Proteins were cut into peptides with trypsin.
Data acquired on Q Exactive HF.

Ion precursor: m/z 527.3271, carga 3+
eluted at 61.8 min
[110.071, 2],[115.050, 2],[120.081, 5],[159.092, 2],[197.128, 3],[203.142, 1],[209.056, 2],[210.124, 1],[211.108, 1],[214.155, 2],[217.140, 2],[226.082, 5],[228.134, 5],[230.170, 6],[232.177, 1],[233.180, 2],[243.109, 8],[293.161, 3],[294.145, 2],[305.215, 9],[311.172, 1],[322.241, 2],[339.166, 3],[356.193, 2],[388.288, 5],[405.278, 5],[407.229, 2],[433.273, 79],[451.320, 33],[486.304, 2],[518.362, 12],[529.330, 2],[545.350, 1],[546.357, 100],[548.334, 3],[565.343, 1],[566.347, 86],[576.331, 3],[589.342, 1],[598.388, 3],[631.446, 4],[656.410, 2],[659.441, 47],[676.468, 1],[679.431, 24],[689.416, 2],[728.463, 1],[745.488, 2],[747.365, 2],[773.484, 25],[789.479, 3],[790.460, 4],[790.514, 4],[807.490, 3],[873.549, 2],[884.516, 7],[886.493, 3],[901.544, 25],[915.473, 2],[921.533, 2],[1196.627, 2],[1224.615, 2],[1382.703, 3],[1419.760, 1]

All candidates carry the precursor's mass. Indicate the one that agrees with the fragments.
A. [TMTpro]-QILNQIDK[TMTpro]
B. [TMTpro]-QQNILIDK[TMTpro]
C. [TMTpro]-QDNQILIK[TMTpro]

The answer is A.

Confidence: secure, 99%
Fragment matches:
228.134 → internal LN
243.109 → internal NQ
305.215 → intact tag
356.193 → internal LNQ
405.278 → a1
433.273 → b1
451.320 → y1
518.362 → a2
529.330 → b2-NH3
546.357 → b2
548.334 → y2-H2O
565.343 → y7-H2O++
566.347 → y2
631.446 → a3
659.441 → b3
679.431 → y3
745.488 → a4
773.484 → b4
789.479 → y4-H2O
790.460 → y4-NH3
807.490 → y4
873.549 → a5
884.516 → b5-NH3
901.544 → b5
921.533 → y5